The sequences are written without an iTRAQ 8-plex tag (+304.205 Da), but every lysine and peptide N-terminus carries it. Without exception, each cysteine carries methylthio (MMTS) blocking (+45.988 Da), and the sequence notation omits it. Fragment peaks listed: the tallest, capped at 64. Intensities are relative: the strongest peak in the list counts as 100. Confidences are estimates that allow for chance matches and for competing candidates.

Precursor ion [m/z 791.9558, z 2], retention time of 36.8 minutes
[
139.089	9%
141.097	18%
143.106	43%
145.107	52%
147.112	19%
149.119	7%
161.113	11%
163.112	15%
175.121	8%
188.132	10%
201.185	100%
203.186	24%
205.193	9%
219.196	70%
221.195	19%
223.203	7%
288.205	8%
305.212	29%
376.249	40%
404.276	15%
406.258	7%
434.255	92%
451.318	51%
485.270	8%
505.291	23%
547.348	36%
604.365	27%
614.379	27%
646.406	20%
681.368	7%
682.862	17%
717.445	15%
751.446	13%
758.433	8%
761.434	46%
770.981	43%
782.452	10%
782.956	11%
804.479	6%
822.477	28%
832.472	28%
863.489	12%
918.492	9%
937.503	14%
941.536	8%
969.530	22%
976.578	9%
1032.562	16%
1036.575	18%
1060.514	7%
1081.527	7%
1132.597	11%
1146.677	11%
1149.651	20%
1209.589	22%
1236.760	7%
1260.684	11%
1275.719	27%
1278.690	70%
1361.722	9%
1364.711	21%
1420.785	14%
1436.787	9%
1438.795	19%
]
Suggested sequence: EIVDAHYK (firm)
Mods: only the fixed ones; Share of listed intensity explained: 33%; Cleavages seen: 7 of 7; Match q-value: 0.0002; Protein: Glutamine synthetase (LLUT_LOCUS24988, A0AAV1XQP5); Residues: 171-178; Precursor neutral mass: 1581.897 Da; Order not shown by the fragments: none
Annotated peaks: y1 451.318 | y2 614.379 | y3 751.446 | y4 822.477 | y5 937.503 | y6 1036.575 | y7 1149.651 | b1 434.255 | b3 646.406 | b4 761.434 | b5 832.472 | b6 969.530 | b6^2 485.270 | b7 1132.597 | a1 406.258 | a5 804.479 | a6 941.536 | precursor-H2O^2 782.956 | whole tag 305.212

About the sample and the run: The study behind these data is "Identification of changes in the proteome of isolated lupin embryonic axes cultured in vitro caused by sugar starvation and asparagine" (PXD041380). Species listed for the study: Lupinus albus and Lupinus mutabilis. Enzymatic digestion was performed using trypsin. Acquisition instrument: Q Exactive.